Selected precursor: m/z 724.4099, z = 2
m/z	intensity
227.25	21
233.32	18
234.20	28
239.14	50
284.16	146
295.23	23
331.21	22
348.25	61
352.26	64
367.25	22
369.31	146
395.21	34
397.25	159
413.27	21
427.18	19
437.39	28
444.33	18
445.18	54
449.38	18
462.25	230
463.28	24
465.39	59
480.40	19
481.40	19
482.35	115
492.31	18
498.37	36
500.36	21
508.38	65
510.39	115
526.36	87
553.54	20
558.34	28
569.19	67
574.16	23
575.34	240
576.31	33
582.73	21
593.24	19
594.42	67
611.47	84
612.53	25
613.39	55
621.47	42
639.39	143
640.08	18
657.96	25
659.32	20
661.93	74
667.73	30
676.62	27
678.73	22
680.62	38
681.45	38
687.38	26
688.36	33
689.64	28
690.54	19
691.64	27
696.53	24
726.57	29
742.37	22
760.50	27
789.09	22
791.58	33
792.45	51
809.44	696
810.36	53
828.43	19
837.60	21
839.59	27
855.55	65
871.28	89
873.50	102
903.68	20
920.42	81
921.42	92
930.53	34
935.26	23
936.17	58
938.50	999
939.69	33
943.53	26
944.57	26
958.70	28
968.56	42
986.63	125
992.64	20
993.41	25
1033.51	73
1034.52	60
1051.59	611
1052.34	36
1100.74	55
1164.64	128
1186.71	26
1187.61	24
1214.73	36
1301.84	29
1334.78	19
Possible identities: {"LGLLLESFLNNSK": "99%"}
Elemental formula: C66H110N16O20
Theoretical neutral mass: 1446.8082 Da
Precursor mass error: -2.1 ppm
Explained intensity: 72%
Protein's organism: Mus musculus
Observed mass: 1446.805 Da
Identified fragments: 234.20: y(2), 284.16: b(3), 331.21: y(3)-NH3, 348.25: y(3), 369.31: a(4), 397.25: b(4), 445.18: y(4)-NH3, 462.25: y(4), 463.28: y(4) isotope, 482.35: a(5), 510.39: b(5), 526.36: y(9)^2, 558.34: y(5)-NH3, 575.34: y(5), 576.31: y(5) isotope, 611.47: a(6), 621.47: b(6)-H2O, 639.39: b(6), 726.57: b(7), 792.45: y(7)-NH3, 809.44: y(7), 810.36: y(7) isotope, 855.55: b(8)-H2O, 873.50: b(8), 920.42: y(8)-H2O, 921.42: y(8)-NH3, 938.50: y(8), 939.69: y(8) isotope, 968.56: b(9)-H2O, 986.63: b(9), 1033.51: y(9)-H2O, 1051.59: y(9), 1100.74: b(10), 1164.64: y(10), 1186.71: a(11), 1214.73: b(11), 1301.84: b(12)

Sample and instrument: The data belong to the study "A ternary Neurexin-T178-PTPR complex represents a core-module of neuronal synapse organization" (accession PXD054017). The study's record names Mus musculus and Rattus norvegicus. Recorded for this sample: material: brain membrane fraction; treatment: affinity purification with anti-NXPH3; method: Orbitrap Elite, CID top10. The peptides result from digestion with trypsin. The data were collected using CID fragmentation. Fragment m/z values are accurate only to about 0.5.